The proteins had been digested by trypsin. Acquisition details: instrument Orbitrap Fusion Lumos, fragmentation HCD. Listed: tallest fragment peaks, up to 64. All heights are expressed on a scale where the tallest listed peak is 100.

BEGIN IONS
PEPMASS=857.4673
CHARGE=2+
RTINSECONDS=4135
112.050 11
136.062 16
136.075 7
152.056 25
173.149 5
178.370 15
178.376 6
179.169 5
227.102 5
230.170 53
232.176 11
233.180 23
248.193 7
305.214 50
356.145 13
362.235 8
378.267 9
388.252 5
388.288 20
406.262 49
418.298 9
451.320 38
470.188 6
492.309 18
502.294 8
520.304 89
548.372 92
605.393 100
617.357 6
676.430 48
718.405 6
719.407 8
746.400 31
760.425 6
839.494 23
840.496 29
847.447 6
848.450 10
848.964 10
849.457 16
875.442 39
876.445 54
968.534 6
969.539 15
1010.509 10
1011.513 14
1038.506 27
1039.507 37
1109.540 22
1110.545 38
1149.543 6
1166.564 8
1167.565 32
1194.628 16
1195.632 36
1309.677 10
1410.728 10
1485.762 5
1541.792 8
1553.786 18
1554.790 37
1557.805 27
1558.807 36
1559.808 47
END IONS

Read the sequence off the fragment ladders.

Precursor m/z 857.4673 at 2+ works out to 1712.920 Da neutral mass.

y series read C-terminus first; origin at water plus a proton (19.018):
y1 451.320: +432.302 = K(+304.21)
y2 548.372: +97.052 = P
y3 605.393: +57.021 = G
y4 676.430: +71.037 = A
y5 839.494: +163.064 = Y
y6 968.534: +129.040 = E
y8 1194.628: +226.094 = a gap that fits E + P (order open)
MH+ exceeds the last y ion by 519.30, corresponding to a gap that fits N + T, or Q + S, after taking off the terminal +304.21 (order open)

We read the b series from the N-terminus, starting from a proton (1.007):
b1 406.262: +405.255 = T with the terminal +304.21
b2 520.304: +114.042 = N
b3 617.357: +97.053 = P
b4 746.400: +129.043 = E
b5 875.442: +129.042 = E
b6 1038.506: +163.064 = Y
b7 1109.540: +71.034 = A
b8 1166.564: +57.024 = G
Whole peptide (MH+, less water) minus the last b ion: 529.35 = a gap that fits K(+304.21) + P (order open)

Matched peptide: (+304.21)-TNPEEYAGPK(+304.21). Calculated mass: 1712.923 Da.

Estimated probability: 0.99
Peak assignments: y3 = 605.393 | y2 = 548.372 | b2 = 520.304 | cleaved tag = 305.214 | b1 = 406.262 | y4 = 676.430 | b5 = 875.442 | y1 = 451.320 | b4 = 746.400 | b6 = 1038.506 | y5 = 839.494 | b7 = 1109.540 | a2 = 492.309 | y8 = 1194.628 | int(PEE) = 356.145 | a6 = 1010.509 | a1 = 378.267 | b2-H2O = 502.294 | b8 = 1166.564 | immonium Y = 136.075 | a4 = 718.405 | a5 = 847.447 | int(NPEE) = 470.188 | y6 = 968.534 | b3 = 617.357 | b8-NH3 = 1149.543 | int(PE) = 227.102